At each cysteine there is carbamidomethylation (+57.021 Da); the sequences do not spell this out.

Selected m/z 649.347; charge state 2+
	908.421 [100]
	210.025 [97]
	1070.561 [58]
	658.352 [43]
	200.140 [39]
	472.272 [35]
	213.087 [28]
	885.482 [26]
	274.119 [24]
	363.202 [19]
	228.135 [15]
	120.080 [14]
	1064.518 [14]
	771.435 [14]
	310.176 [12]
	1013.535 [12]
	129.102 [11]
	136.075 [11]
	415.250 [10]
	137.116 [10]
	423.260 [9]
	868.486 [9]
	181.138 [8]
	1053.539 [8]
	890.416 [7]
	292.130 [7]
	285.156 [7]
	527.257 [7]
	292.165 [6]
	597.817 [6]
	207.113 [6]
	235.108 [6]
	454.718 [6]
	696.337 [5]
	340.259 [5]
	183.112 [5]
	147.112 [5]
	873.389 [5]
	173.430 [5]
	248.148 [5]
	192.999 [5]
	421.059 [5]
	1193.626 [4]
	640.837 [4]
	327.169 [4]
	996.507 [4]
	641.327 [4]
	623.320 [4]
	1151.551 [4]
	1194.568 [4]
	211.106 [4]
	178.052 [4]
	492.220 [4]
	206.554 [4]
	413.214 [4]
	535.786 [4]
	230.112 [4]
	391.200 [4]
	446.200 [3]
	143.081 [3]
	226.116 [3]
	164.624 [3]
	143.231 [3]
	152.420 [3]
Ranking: {"NLGQNLWGPHR[Label:13C(6)]": "confident, 99%"}
Modifications: a heavy SILAC label on R11 | Chemical formula: C51[13C]6H86N20O15 | Explained intensity: 38% | Backbone bonds with an ion: 8 of 10 | Protein: Protein RCC2 (RCC2, Q9P258) | Protein's organism: Homo sapiens | Measured neutral mass: 1296.679 Da
Fragment matches: y9 (1070.561), y5 (658.352), a2 (200.140), y4 (472.272), y7 (885.482), b2 (228.135), y6 (771.435), y8 (1013.535), y3 (415.250), y1 (181.138), y9-NH3 (1053.539), b3 (285.156), b5 (527.257), p-NH3²⁺ (640.837), y8-NH3 (996.507), y5-NH3 (641.327), b6-NH3 (623.320), b2-NH3 (211.106), b4 (413.214), y9²⁺ (535.786)

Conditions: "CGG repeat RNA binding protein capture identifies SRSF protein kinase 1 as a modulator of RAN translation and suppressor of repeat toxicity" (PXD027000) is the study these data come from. Material from Homo sapiens was analysed. The study captures proteins bound to CGG repeat RNA inside cells to find regulators of repeat-associated non-AUG (RAN) translation in FXTAS. HEK293T cells were SILAC-labelled, with light cells expressing a PP7-tagged AUG-nLuc control RNA, medium cells a CGG100 repeat RNA and heavy cells a GGGGCC70 repeat RNA. Tagged RNAs were pulled down via FLAG-tagged PP7 coat protein under basal conditions or after thapsigargin-induced stress, in two independent experiments. Sample details: strain: HEK293T; material: cells; extract: FLAG pull-down of PP7-tagged RNA. The proteins underwent trypsin digestion. Instrument used: Orbitrap Fusion. Fragmentation used: HCD.